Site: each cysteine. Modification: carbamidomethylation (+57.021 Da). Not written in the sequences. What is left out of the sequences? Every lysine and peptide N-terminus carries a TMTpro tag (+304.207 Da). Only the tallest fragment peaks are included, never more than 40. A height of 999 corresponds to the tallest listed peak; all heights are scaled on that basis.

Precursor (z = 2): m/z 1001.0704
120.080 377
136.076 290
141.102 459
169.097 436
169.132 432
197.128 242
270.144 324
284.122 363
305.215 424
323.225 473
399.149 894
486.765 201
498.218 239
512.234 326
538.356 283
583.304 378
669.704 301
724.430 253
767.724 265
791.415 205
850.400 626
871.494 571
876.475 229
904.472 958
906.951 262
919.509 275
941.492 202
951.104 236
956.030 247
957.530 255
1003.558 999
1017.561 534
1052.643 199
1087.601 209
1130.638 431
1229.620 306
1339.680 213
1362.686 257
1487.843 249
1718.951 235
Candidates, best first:
1. QDNEILIFWSK | secure, 99%
Modifications: only the fixed ones
Precursor mass error: +1.7 ppm
Explained intensity: 28%
Bonds covered: 5 of 10
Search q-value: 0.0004
Species: Homo sapiens
Observed mass: 2000.126 Da
Matched peaks: 120.080 -> Imm-F | 305.215 -> whole tag | 538.356 -> y2 | 724.430 -> y3 | 871.494 -> y4 | 876.475 -> a5 | 904.472 -> b5 | 1017.561 -> b6 | 1130.638 -> b7

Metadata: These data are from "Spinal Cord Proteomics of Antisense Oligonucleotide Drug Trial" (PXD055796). Taxon: Homo sapiens. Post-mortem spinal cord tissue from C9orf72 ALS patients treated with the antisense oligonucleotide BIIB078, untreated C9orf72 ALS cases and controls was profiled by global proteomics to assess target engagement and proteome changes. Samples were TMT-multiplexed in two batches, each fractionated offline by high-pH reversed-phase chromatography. Sample details: run type: fraction series; material: spinal cord tissue; extract: high-pH reversed-phase peptide fraction; fraction: 05. enzyme=trypsin. Fragmentation by HCD; spectra measured on Orbitrap Astral.